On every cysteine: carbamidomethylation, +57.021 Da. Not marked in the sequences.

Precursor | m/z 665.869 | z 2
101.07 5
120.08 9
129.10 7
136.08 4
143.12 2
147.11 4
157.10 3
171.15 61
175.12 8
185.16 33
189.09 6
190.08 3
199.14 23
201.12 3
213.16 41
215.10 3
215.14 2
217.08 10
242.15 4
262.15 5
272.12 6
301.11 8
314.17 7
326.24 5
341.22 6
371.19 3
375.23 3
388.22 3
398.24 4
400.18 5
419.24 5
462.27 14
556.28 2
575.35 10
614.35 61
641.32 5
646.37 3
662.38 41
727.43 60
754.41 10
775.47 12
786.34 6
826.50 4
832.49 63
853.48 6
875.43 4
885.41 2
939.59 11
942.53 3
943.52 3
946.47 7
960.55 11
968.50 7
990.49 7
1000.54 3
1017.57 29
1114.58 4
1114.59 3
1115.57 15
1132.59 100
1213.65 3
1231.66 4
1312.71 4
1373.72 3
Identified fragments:
175.12: y1
262.15: y2
375.23: y3
462.27: y4
575.35: y5
662.38: y6
775.47: y7
832.49: y8
960.55: y9
1017.57: y10
1132.59: y11
1231.66: y12
199.14: b2
314.17: b3
371.19: b4
556.28: b6
942.53: y9-H2O
943.52: y9-NH3
1000.54: y10-NH3
1114.59: y11-H2O
1115.57: y11-NH3
1213.65: y12-H2O
171.15: a2
201.12: LS internal
215.10: VD internal
272.12: VDG internal
301.11: DGQ internal
400.18: VDGQ internal
101.07: immonium Q
Putative IDs:
- VVDGQGLSLSLSR [99%]
Mods: none | Molecular formula: C56H99N17O20 | Monoisotopic mass: 1329.7252 Da | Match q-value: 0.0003 | Observed mass: 1329.723 Da

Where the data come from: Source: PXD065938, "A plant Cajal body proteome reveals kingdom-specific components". Material from Nicotiana benthamiana was analysed. Experimental condition: material: leaf nuclear fractions and isolated Cajal bodies; extract: fluorescence-activated sorted nuclei and particles, crosslink reversed; method: label-free, Orbitrap Exploris 480, top20 HCD; pooled peak list. Proteins were digested with trypsin. Fragments with a clear isotope pattern were recalculated as singly charged ions.